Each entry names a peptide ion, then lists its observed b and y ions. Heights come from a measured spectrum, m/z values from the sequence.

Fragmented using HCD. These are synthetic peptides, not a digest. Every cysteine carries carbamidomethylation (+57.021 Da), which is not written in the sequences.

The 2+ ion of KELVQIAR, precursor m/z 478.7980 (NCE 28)
<pre>
mz=828.494; relInt=999; assignment=y7
mz=782.477; relInt=25; assignment=b7
mz=711.440; relInt=22; assignment=b6
mz=699.451; relInt=988; assignment=y6
mz=598.356; relInt=24; assignment=b5
mz=586.367; relInt=493; assignment=y5
mz=487.299; relInt=574; assignment=y4
mz=414.751; relInt=4; assignment=y7++
mz=371.229; relInt=176; assignment=b3
mz=359.240; relInt=157; assignment=y3
mz=356.224; relInt=4; assignment=b6++
mz=350.229; relInt=14; assignment=y6++
mz=299.682; relInt=4; assignment=b5++
mz=293.687; relInt=13; assignment=y5++
mz=258.145; relInt=176; assignment=b2
mz=246.156; relInt=109; assignment=y2
mz=244.153; relInt=7; assignment=y4++
mz=175.119; relInt=192; assignment=y1
</pre>

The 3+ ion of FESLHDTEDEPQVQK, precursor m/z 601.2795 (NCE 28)
<pre>
mz=1203.480; relInt=181; assignment=b10
mz=1188.538; relInt=57; assignment=y10
mz=1074.438; relInt=159; assignment=b9
mz=1073.511; relInt=57; assignment=y9
mz=972.463; relInt=64; assignment=y8
mz=959.411; relInt=93; assignment=b8
mz=843.421; relInt=227; assignment=y7
mz=830.368; relInt=74; assignment=b7
mz=827.881; relInt=345; assignment=y14++
mz=763.360; relInt=901; assignment=y13++
mz=729.320; relInt=42; assignment=b6
mz=728.394; relInt=106; assignment=y6
mz=719.844; relInt=47; assignment=y12++
mz=714.799; relInt=39; assignment=b12++
mz=663.302; relInt=283; assignment=y11++
mz=650.770; relInt=36; assignment=b11++
mz=614.293; relInt=48; assignment=b5
mz=602.244; relInt=135; assignment=b10++
mz=599.351; relInt=999; assignment=y5
mz=537.722; relInt=183; assignment=b9++
mz=537.259; relInt=29; assignment=y9++
mz=502.298; relInt=56; assignment=y4
mz=480.209; relInt=63; assignment=b8++
mz=422.214; relInt=23; assignment=y7++
mz=415.688; relInt=48; assignment=b7++
mz=374.240; relInt=133; assignment=y3
mz=365.164; relInt=35; assignment=b6++
mz=364.150; relInt=22; assignment=b3
mz=300.179; relInt=535; assignment=y5++
mz=277.118; relInt=423; assignment=b2
mz=275.171; relInt=161; assignment=y2
mz=147.113; relInt=181; assignment=y1
</pre>

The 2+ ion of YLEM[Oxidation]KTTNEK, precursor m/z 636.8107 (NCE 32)
<pre>
mz=1126.509; relInt=75; assignment=b9
mz=1109.551; relInt=141; assignment=y9
mz=997.466; relInt=406; assignment=b8
mz=996.467; relInt=929; assignment=y8
mz=867.424; relInt=446; assignment=y7
mz=782.375; relInt=65; assignment=b6
mz=720.389; relInt=519; assignment=y6
mz=681.328; relInt=35; assignment=b5
mz=592.294; relInt=668; assignment=y5
mz=555.279; relInt=703; assignment=y9++
mz=553.233; relInt=92; assignment=b4
mz=499.237; relInt=141; assignment=b8++
mz=498.737; relInt=426; assignment=y8++
mz=491.246; relInt=281; assignment=y4
mz=434.216; relInt=286; assignment=y7++
mz=406.197; relInt=334; assignment=b3
mz=390.198; relInt=146; assignment=y3
mz=277.155; relInt=999; assignment=b2
mz=276.155; relInt=86; assignment=y2
mz=147.113; relInt=371; assignment=y1
</pre>

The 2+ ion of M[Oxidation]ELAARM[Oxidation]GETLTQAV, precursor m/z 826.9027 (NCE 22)
<pre>
mz=1464.682; relInt=8; assignment=b13
mz=1376.720; relInt=9; assignment=y13
mz=1336.624; relInt=132; assignment=b12
mz=1263.636; relInt=32; assignment=y12
mz=1235.576; relInt=168; assignment=b11
mz=1192.599; relInt=31; assignment=y11
mz=1122.492; relInt=56; assignment=b10
mz=1121.562; relInt=26; assignment=y10
mz=1021.444; relInt=78; assignment=b9
mz=965.461; relInt=10; assignment=y9
mz=892.402; relInt=10; assignment=b8
mz=835.380; relInt=26; assignment=b7
mz=768.363; relInt=999; assignment=b14++
mz=732.845; relInt=494; assignment=b13++
mz=688.864; relInt=10; assignment=y13++
mz=688.345; relInt=30; assignment=b6
mz=668.815; relInt=194; assignment=b12++
mz=632.361; relInt=42; assignment=y6
mz=618.292; relInt=103; assignment=b11++
mz=561.750; relInt=67; assignment=b10++
mz=532.244; relInt=24; assignment=b5
mz=531.314; relInt=30; assignment=y5
mz=511.226; relInt=6; assignment=b9++
mz=461.206; relInt=46; assignment=b4
mz=418.230; relInt=161; assignment=y4
mz=390.169; relInt=68; assignment=b3
mz=317.182; relInt=144; assignment=y3
mz=277.085; relInt=44; assignment=b2
mz=189.123; relInt=19; assignment=y2
mz=118.086; relInt=12; assignment=y1
</pre>

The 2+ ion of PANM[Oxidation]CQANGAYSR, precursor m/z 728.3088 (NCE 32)
<pre>
mz=1358.558; relInt=135; assignment=y12
mz=1287.521; relInt=210; assignment=y11
mz=1173.478; relInt=116; assignment=y10
mz=1026.442; relInt=999; assignment=y9
mz=866.411; relInt=489; assignment=y8
mz=738.353; relInt=809; assignment=y7
mz=718.265; relInt=81; assignment=b6
mz=667.316; relInt=574; assignment=y6
mz=644.264; relInt=168; assignment=y11++
mz=587.242; relInt=147; assignment=y10++
mz=553.273; relInt=466; assignment=y5
mz=496.251; relInt=50; assignment=y4
mz=430.175; relInt=187; assignment=b4
mz=425.214; relInt=297; assignment=y3
mz=283.140; relInt=489; assignment=b3
mz=262.151; relInt=240; assignment=y2
mz=175.119; relInt=171; assignment=y1
mz=169.097; relInt=320; assignment=b2
</pre>

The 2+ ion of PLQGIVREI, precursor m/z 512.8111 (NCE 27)
<pre>
mz=927.562; relInt=317; assignment=y8
mz=814.478; relInt=999; assignment=y7
mz=686.420; relInt=728; assignment=y6
mz=629.398; relInt=69; assignment=y5
mz=608.377; relInt=27; assignment=b6
mz=516.314; relInt=163; assignment=y4
mz=509.308; relInt=33; assignment=b5
mz=464.285; relInt=44; assignment=y8++
mz=447.264; relInt=32; assignment=b8++
mz=417.246; relInt=104; assignment=y3
mz=407.743; relInt=65; assignment=y7++
mz=396.224; relInt=47; assignment=b4
mz=382.742; relInt=18; assignment=b7++
mz=339.203; relInt=250; assignment=b3
mz=211.144; relInt=364; assignment=b2
mz=132.102; relInt=36; assignment=y1
</pre>

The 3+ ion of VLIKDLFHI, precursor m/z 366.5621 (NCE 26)
<pre>
mz=885.519; relInt=83; assignment=y7
mz=772.435; relInt=999; assignment=y6
mz=644.340; relInt=713; assignment=y5
mz=529.313; relInt=122; assignment=y4
mz=499.805; relInt=589; assignment=y8++
mz=443.263; relInt=629; assignment=y7++
mz=416.229; relInt=174; assignment=y3
mz=386.721; relInt=536; assignment=y6++
mz=269.161; relInt=460; assignment=y2
mz=213.160; relInt=175; assignment=b2
mz=132.102; relInt=75; assignment=y1
</pre>

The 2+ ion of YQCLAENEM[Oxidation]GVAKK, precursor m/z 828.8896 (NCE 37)
<pre>
mz=1365.650; relInt=133; assignment=y12
mz=1205.620; relInt=117; assignment=y11
mz=1092.535; relInt=307; assignment=y10
mz=1021.498; relInt=180; assignment=y9
mz=892.456; relInt=169; assignment=y8
mz=778.413; relInt=66; assignment=y7
mz=649.370; relInt=101; assignment=y6
mz=636.281; relInt=12; assignment=b5
mz=565.244; relInt=45; assignment=b4
mz=546.771; relInt=12; assignment=y10++
mz=502.335; relInt=231; assignment=y5
mz=452.160; relInt=531; assignment=b3
mz=445.313; relInt=60; assignment=y4
mz=346.245; relInt=289; assignment=y3
mz=292.129; relInt=999; assignment=b2
mz=275.208; relInt=173; assignment=y2
mz=147.113; relInt=115; assignment=y1
</pre>

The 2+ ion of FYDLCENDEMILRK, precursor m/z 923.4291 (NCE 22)
<pre>
mz=1535.719; relInt=252; assignment=y12
mz=1307.608; relInt=820; assignment=y10
mz=1147.578; relInt=434; assignment=y9
mz=1057.393; relInt=532; assignment=b8
mz=1018.535; relInt=417; assignment=y8
mz=850.376; relInt=530; assignment=b13++
mz=828.323; relInt=188; assignment=b6
mz=789.465; relInt=527; assignment=y6
mz=768.363; relInt=999; assignment=y12++
mz=710.850; relInt=788; assignment=y11++
mz=660.423; relInt=205; assignment=y5
mz=654.308; relInt=199; assignment=y10++
mz=529.382; relInt=197; assignment=y4
mz=426.166; relInt=861; assignment=b3
mz=416.298; relInt=395; assignment=y3
mz=311.139; relInt=176; assignment=b2
mz=303.214; relInt=249; assignment=y2
</pre>

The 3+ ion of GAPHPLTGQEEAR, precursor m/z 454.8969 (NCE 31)
<pre>
mz=1000.506; relInt=920; assignment=y9
mz=859.442; relInt=76; assignment=b9
mz=790.369; relInt=151; assignment=y7
mz=731.383; relInt=166; assignment=b8
mz=689.321; relInt=323; assignment=y6
mz=674.362; relInt=176; assignment=b7
mz=632.300; relInt=212; assignment=y5
mz=617.812; relInt=161; assignment=y11++
mz=573.314; relInt=211; assignment=b6
mz=569.286; relInt=134; assignment=y10++
mz=504.241; relInt=999; assignment=y4
mz=500.757; relInt=141; assignment=y9++
mz=375.199; relInt=544; assignment=y3
mz=366.195; relInt=66; assignment=b8++
mz=363.178; relInt=194; assignment=b4
mz=287.161; relInt=44; assignment=b6++
mz=246.156; relInt=451; assignment=y2
mz=226.119; relInt=98; assignment=b3
mz=175.119; relInt=299; assignment=y1
mz=129.066; relInt=572; assignment=b2
</pre>

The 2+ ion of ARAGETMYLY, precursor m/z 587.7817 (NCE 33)
<pre>
mz=993.482; relInt=258; assignment=b9
mz=880.398; relInt=999; assignment=b8
mz=717.335; relInt=778; assignment=b7
mz=586.294; relInt=143; assignment=b6
mz=485.247; relInt=52; assignment=b5
mz=440.703; relInt=7; assignment=b8++
mz=359.171; relInt=20; assignment=b7++
mz=295.165; relInt=188; assignment=y2
mz=228.146; relInt=8; assignment=b2
mz=182.081; relInt=321; assignment=y1
</pre>

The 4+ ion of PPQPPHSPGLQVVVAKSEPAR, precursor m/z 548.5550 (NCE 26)
<pre>
mz=935.021; relInt=156; assignment=y18++
mz=857.484; relInt=251; assignment=y8
mz=758.416; relInt=386; assignment=y7
mz=741.368; relInt=307; assignment=b7
mz=725.922; relInt=999; assignment=y14++
mz=698.720; relInt=254; assignment=y20+++
mz=687.378; relInt=378; assignment=y6
mz=677.396; relInt=220; assignment=y13++
mz=667.864; relInt=339; assignment=b13++
mz=666.369; relInt=228; assignment=y19+++
mz=654.336; relInt=300; assignment=b6
mz=623.683; relInt=523; assignment=y18+++
mz=618.330; relInt=621; assignment=b12++
mz=568.796; relInt=539; assignment=b11++
mz=559.283; relInt=619; assignment=y5
mz=517.277; relInt=192; assignment=b5
mz=513.295; relInt=244; assignment=y15+++
mz=504.767; relInt=105; assignment=b10++
mz=484.284; relInt=973; assignment=y14+++
mz=478.780; relInt=128; assignment=y9++
mz=472.251; relInt=171; assignment=y4
mz=448.225; relInt=383; assignment=b9++
mz=429.246; relInt=138; assignment=y8++
mz=420.224; relInt=81; assignment=b4
mz=419.714; relInt=117; assignment=b8++
mz=379.711; relInt=79; assignment=y7++
mz=371.188; relInt=722; assignment=b7++
mz=344.193; relInt=133; assignment=y6++
mz=343.209; relInt=219; assignment=y3
mz=327.672; relInt=737; assignment=b6++
mz=323.171; relInt=194; assignment=b3
mz=195.113; relInt=102; assignment=b2
mz=175.119; relInt=380; assignment=y1
</pre>

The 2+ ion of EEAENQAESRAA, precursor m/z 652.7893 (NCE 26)
<pre>
mz=1175.529; relInt=8; assignment=y11
mz=1144.487; relInt=12; assignment=b10
mz=1046.486; relInt=439; assignment=y10
mz=988.385; relInt=7; assignment=b9
mz=975.449; relInt=312; assignment=y9
mz=901.353; relInt=30; assignment=b8
mz=846.406; relInt=705; assignment=y8
mz=772.311; relInt=52; assignment=b7
mz=732.363; relInt=415; assignment=y7
mz=701.274; relInt=79; assignment=b6
mz=608.265; relInt=66; assignment=b11++
mz=604.305; relInt=999; assignment=y6
mz=588.268; relInt=25; assignment=y11++
mz=573.215; relInt=83; assignment=b5
mz=572.747; relInt=87; assignment=b10++
mz=533.268; relInt=615; assignment=y5
mz=523.747; relInt=142; assignment=y10++
mz=488.228; relInt=38; assignment=y9++
mz=459.172; relInt=101; assignment=b4
mz=423.707; relInt=81; assignment=y8++
mz=404.225; relInt=537; assignment=y4
mz=366.685; relInt=11; assignment=y7++
mz=330.130; relInt=151; assignment=b3
mz=317.193; relInt=128; assignment=y3
mz=259.092; relInt=314; assignment=b2
mz=161.092; relInt=63; assignment=y2
</pre>

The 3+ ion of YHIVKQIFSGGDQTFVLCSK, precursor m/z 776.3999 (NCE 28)
<pre>
mz=1445.673; relInt=131; assignment=y13
mz=1298.604; relInt=389; assignment=y12
mz=1211.573; relInt=254; assignment=y11
mz=1154.551; relInt=146; assignment=y10
mz=1029.588; relInt=104; assignment=b8
mz=1014.035; relInt=428; assignment=y18++
mz=982.503; relInt=210; assignment=y8
mz=967.512; relInt=51; assignment=b17++
mz=957.493; relInt=217; assignment=y17++
mz=910.970; relInt=135; assignment=b16++
mz=907.959; relInt=179; assignment=y16++
mz=882.520; relInt=132; assignment=b7
mz=861.436; relInt=101; assignment=b15++
mz=854.444; relInt=355; assignment=y7
mz=787.902; relInt=117; assignment=b14++
mz=779.882; relInt=48; assignment=y14++
mz=769.436; relInt=53; assignment=b6
mz=753.396; relInt=443; assignment=y6
mz=737.378; relInt=150; assignment=b13++
mz=673.349; relInt=181; assignment=b12++
mz=606.328; relInt=307; assignment=y5
mz=558.814; relInt=54; assignment=b9++
mz=515.298; relInt=248; assignment=b8++
mz=513.282; relInt=200; assignment=b4
mz=507.260; relInt=458; assignment=y4
mz=441.763; relInt=50; assignment=b7++
mz=414.214; relInt=421; assignment=b3
mz=394.175; relInt=347; assignment=y3
mz=301.130; relInt=999; assignment=b2
mz=234.145; relInt=176; assignment=y2
mz=147.113; relInt=54; assignment=y1
</pre>